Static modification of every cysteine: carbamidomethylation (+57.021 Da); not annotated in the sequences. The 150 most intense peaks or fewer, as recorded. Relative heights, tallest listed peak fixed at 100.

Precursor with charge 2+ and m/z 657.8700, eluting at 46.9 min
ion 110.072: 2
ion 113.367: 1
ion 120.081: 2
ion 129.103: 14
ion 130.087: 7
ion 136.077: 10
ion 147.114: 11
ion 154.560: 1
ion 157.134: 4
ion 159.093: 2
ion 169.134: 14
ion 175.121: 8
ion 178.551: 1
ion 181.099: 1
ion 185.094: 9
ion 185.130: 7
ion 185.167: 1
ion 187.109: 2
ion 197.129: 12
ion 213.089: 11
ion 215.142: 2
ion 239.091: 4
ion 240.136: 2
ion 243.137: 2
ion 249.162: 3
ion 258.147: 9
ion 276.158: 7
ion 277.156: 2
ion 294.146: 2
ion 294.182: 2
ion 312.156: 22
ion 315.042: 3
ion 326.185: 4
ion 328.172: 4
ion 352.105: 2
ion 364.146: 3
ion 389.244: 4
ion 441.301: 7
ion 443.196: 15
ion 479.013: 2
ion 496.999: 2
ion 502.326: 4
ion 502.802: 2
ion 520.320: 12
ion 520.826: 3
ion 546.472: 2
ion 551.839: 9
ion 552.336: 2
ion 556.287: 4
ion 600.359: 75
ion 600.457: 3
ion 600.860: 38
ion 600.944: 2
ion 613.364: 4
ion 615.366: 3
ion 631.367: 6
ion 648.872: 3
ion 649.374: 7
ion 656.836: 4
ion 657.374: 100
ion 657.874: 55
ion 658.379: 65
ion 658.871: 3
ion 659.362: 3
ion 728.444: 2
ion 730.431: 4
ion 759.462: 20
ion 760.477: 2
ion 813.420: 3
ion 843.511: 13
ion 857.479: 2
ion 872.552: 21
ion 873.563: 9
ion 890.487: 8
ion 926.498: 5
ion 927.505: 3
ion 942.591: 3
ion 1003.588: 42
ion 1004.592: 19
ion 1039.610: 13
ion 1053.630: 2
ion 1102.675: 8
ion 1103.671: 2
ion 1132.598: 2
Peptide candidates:
#1 DPVMIKEILEK (high, 99%)
Modifications: none; Bonds covered: 10 of 10; Protein: Glutamyl-tRNA(Gln) amidotransferase subunit B, mitochondrial (GATB, O75879); Location: 543-553; Protein's organism: Homo sapiens; Order not fixed by the main ion series: none
What each peak is: 600.359 = y10++, 658.379 = prec++ isotope, 657.874 = prec++, 1003.588 = y8, 600.860 = y10++ isotope, 312.156 = b3, 872.552 = y7, 759.462 = y6, 1004.592 = y8 isotope, 443.196 = b4, 129.103 = y1-H2O, 169.134 = PV-CO internal, 1039.610 = b9, 197.129 = PV internal, 213.089 = b2, 147.114 = y1, 258.147 = y2-H2O, 185.094 = a2, 873.563 = y7 isotope, 551.839 = y9++, 1102.675 = y9, 130.087 = y1-NH3, 649.374 = prec-NH3++, 276.158 = y2, 631.367 = y5, 926.498 = b8, 328.172 = PVM internal, 613.364 = y5-H2O, 502.326 = y4, 556.287 = b5, 389.244 = y3, 648.872 = prec-H2O++, 927.505 = b8 isotope, 813.420 = b7, 243.137 = EI internal, 1103.671 = y9 isotope, 215.142 = EI-CO internal, 294.146 = b3-H2O

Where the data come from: The sample was prepared from Homo sapiens. The experiment used HCD for fragmentation.